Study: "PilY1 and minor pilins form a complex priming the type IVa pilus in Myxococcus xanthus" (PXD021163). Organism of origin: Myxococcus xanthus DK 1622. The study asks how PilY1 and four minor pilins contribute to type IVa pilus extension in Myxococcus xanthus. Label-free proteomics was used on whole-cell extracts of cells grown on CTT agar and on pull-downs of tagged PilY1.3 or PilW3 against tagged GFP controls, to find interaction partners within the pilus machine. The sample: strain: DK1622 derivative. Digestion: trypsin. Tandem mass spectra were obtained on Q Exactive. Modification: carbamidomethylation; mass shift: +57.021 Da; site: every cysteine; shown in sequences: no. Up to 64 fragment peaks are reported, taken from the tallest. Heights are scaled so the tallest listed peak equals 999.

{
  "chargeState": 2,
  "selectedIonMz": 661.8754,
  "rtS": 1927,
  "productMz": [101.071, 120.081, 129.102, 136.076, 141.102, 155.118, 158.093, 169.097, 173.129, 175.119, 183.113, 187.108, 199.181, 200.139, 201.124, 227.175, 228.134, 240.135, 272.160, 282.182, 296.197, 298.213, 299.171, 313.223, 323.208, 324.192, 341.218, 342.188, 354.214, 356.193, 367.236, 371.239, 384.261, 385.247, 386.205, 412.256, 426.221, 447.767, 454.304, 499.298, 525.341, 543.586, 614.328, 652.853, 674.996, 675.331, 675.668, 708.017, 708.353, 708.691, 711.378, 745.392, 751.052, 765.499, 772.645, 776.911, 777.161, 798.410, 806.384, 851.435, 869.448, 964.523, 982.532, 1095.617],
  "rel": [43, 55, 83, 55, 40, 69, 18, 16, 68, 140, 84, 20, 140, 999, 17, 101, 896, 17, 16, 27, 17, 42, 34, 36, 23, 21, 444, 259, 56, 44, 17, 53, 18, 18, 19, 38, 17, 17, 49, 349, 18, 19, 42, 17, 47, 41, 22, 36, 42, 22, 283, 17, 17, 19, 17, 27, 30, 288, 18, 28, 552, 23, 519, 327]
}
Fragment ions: y1 (175.119); y3 (371.239); y5 (499.298); y6 (614.328); y7 (711.378); y7^2+ (356.193); y8 (798.410); y9 (869.448); y10 (982.532); y11 (1095.617); b2 (228.134); b3 (341.218); b4 (454.304); b5 (525.341); y1-17 (158.093); y3-17 (354.214); y9-18 (851.435); y9-18^2+ (426.221); y10-18 (964.523); b3-18 (323.208); b3-17 (324.192); a2 (200.139); a3 (313.223); internal-AP-28 (141.102); internal-AP (169.097); internal-II-28 (199.181); internal-II (227.175); internal-IAS (272.160); internal-IIA (298.213); internal-IIAS (385.247)
Putative peptide: NIIIASPN[+0.9840]GAPVR
Confidence: 99%
Theoretical neutral mass: 1321.7354 Da
Precursor mass error: +0.6 ppm
Explained intensity: 81%
Bond coverage: 9 of 12
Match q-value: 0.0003
From protein: RND transporter, hydrophobe/amphiphile efflux-1 (HAE1) family (MXAN_2967, Q1D847)
Observed mass: 1321.736 Da